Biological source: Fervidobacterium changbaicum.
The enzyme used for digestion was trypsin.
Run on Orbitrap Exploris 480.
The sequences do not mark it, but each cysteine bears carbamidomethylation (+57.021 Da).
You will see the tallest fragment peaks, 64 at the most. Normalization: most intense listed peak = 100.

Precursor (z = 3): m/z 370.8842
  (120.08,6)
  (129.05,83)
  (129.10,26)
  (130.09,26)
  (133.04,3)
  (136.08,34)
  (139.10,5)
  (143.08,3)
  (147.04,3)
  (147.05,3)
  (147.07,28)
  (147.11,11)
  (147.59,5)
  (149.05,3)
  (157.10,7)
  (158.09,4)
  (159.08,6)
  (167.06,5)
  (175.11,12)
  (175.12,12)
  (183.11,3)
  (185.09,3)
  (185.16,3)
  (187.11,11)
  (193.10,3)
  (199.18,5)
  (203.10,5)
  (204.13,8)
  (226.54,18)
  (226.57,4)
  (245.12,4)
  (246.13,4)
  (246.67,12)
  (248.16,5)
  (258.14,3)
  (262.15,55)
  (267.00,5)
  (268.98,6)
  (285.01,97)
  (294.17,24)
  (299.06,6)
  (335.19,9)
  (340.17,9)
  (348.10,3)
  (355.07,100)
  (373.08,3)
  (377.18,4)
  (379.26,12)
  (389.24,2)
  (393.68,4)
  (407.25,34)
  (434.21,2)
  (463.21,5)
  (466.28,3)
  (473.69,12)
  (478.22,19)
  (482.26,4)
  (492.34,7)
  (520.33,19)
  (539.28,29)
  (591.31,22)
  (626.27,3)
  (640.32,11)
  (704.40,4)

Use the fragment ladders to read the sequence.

The 3+ precursor at m/z 370.8842 corresponds to a neutral mass of 1109.631 Da.

From a start of water plus a proton (19.018), the y ions read from the C-terminal end:
y1 175.12: +156.10 = R
y2 262.15: +87.03 = S
y3 377.18: +115.03 = D
y4 478.22: +101.04 = T
y5 591.31: +113.09 = L/I
y6 704.40: +113.09 = L/I
Final y -> MH+: 406.24 = unidentified residues

b series, N-terminal residue first, counted from a proton (1.007):
b2 294.17: +293.16 = a mass that would fit H + R
b3 407.25: +113.08 = L/I
b4 520.33: +113.08 = L/I

What the steps support is (293.16 Da)LLLTDSR; they leave the rest open. I and L are not distinguished.

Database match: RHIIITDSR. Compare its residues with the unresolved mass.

- RH: calculated 293.160, observed 293.16
The peptide's calculated mass is 1109.631 Da.

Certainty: 99%
Ions assigned: 175.12 y1, 262.15 y2, 377.18 y3, 478.22 y4, 591.31 y5, 704.40 y6, 294.17 b2, 147.59 b2 2+, 407.25 b3, 204.13 b3 2+, 520.33 b4, 158.09 y1-NH3, 245.12 y2-NH3, 389.24 b3-H2O, 379.26 a3, 492.34 a4